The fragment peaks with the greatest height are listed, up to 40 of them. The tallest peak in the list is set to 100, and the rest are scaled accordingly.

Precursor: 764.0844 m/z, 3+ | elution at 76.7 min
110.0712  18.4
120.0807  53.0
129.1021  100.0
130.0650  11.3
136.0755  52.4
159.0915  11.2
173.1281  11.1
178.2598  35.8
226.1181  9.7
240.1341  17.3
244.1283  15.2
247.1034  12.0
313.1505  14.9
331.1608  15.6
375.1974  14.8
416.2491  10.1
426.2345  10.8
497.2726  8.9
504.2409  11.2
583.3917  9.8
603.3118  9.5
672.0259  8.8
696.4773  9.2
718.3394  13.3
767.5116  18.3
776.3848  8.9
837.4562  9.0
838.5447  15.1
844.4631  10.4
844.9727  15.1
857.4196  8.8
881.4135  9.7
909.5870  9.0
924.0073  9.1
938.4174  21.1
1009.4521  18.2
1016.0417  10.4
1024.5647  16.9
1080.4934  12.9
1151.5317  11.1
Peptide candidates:
1. SGVSLAALKKALAAAGYDVEKNN (very strong)
Calculated mass: 2289.2329 Da
Mass error: -0.6 ppm
Intensity explained: 41%
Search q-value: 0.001
Precursor neutral mass: 2289.231 Da
Peak assignments:
immonium Y 136.0755
b3-18 226.1181
b3 244.1283
y2 247.1034
b4-18 313.1505
b4 331.1608
y3 375.1974
b5-18 426.2345
b6-18 497.2726
y4 504.2409
y5 603.3118
y6 718.3394
b18^2+ 844.4631
y7 881.4135
y18^2+ 924.0073
y8 938.4174
y9 1009.4521
y10 1080.4934
y11 1151.5317

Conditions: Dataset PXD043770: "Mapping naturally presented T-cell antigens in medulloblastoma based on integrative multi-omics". The sample derives from Homo sapiens. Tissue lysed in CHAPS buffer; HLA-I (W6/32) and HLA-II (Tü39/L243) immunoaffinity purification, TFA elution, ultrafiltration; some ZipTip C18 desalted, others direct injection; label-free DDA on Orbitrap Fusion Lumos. Recorded for this sample: material: brain tumor tissue; clinical group: medulloblastoma; extract: HLA class II immunoprecipitation (Tü39 and L243). The peptides were measured without protease digestion. Mass spectrometer: Orbitrap Fusion Lumos. Fragmentation method: HCD.